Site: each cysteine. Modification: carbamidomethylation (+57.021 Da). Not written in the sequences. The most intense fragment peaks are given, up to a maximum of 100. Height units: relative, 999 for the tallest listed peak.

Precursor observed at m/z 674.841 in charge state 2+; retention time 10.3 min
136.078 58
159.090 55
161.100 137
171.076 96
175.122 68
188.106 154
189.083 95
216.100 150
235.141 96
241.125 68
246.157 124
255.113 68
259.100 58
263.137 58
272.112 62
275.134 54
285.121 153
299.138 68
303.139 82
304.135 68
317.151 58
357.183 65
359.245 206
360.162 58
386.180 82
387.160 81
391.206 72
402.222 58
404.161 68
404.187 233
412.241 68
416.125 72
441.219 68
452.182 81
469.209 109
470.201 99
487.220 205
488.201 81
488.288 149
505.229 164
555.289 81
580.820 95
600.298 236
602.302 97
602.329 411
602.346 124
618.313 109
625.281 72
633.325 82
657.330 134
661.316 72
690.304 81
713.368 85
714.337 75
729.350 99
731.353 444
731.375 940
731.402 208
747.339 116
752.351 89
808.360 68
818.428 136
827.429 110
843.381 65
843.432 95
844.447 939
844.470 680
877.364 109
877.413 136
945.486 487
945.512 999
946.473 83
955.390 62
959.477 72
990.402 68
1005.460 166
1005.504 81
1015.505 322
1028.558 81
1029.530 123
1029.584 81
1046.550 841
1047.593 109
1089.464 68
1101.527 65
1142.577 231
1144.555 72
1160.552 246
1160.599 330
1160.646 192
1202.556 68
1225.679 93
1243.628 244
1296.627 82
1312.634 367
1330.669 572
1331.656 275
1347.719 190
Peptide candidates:
- STNTTLENEIAR, probability 99%
Mods: none
Monoisotopic mass: 1347.6630 Da
Matched intensity: 49%
Bond coverage: 10 of 11
Protein match: Major antigen (A0A0K0ES28)
Measured neutral mass: 1347.667 Da
Order taken from the database: S1-T2
Peak labels:
ion	m/z
b2-H2O	171.08
y1	175.12
int. TN-CO	188.11
b2	189.08
int. TN	216.10
y2	246.16
a3	275.13
b3-H2O	285.12
y6-H2O 2+	357.18
y3	359.25
b4-NH3	387.16
b4	404.19
b5-H2O	487.22
b5-NH3	488.20
y4	488.29
b5	505.23
b6-H2O	600.30
y5	602.33
b6	618.31
y6-H2O	713.37
y6-NH3	714.34
b7-H2O	729.35
y6	731.38
b7	747.34
y7-NH3	827.43
b8-H2O	843.38
y7	844.45
y8	945.51
y9-H2O	1028.56
y9-NH3	1029.53
y9	1046.55
y10-H2O	1142.58
y10	1160.60
y11-H2O	1243.63

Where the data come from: The sample was obtained from Strongyloides stercoralis. Recorded for this sample: material: infective third-stage larvae (iL3); time: 3 days agar plate culture; extract: RapiGest SF in TEAB lysate, tryptic digest. Digestion of the proteins employed trypsin. Instrument used: TripleTOF 5600.